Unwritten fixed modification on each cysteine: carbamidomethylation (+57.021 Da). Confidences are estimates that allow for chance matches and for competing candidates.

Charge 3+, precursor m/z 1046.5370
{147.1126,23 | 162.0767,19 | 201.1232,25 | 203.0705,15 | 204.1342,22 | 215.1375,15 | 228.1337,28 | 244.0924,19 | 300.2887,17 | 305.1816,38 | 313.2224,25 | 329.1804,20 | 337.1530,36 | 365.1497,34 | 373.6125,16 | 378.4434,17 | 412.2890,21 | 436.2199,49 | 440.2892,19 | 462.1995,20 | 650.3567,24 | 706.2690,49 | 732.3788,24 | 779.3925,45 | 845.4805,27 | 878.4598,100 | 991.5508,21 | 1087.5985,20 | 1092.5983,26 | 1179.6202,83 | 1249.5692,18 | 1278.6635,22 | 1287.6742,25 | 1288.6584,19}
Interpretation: GLGLVYELGSEQDQQELVSTLVETLMTGK [confident]
Modified residues: none
Monoisotopic mass: 3136.5850 Da
Cleavages seen: 14 of 28
Protein match: Proteasome adapter and scaffold protein ECM29 (Ecpas, A0A9J7JAL6)
Protein positions: 1008-1036
Protein's organism: Cricetulus griseus
Measured neutral mass: 3136.589 Da
Order taken from the database: G1-G3, L4-V5, Y6-E7, G9-V18, T24-L25
Assigned peaks: {"147.11": "y1", "204.13": "y2", "215.14": "internal-TL", "228.13": "b3", "244.09": "internal-QD", "305.18": "y3", "412.29": "a5", "436.22": "y4", "440.29": "b5", "650.36": "y6", "732.38": "b7", "779.39": "y7", "845.48": "b8", "878.46": "y8", "991.55": "y9", "1092.60": "y10", "1179.62": "y11"}

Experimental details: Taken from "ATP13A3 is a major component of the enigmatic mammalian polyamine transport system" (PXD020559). Organism(s): Cricetulus griseus. The study asks why mutant Chinese hamster ovary cells (CHO-MG) take up less polyamine and resist the polyamine synthesis inhibitor MGBG. Label-free membrane proteomics compared four biological replicates each of wild-type CHO and CHO-MG cells, alongside genome sequencing and knockdown or complementation of ATP13A3. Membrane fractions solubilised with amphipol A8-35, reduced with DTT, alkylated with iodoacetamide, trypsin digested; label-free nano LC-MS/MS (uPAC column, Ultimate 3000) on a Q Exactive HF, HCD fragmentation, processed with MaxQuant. Digest: trypsin. Measurements were performed with Q Exactive HF as the instrument. Fragment peaks have been charge-reduced to 1+ wherever their charge could be determined.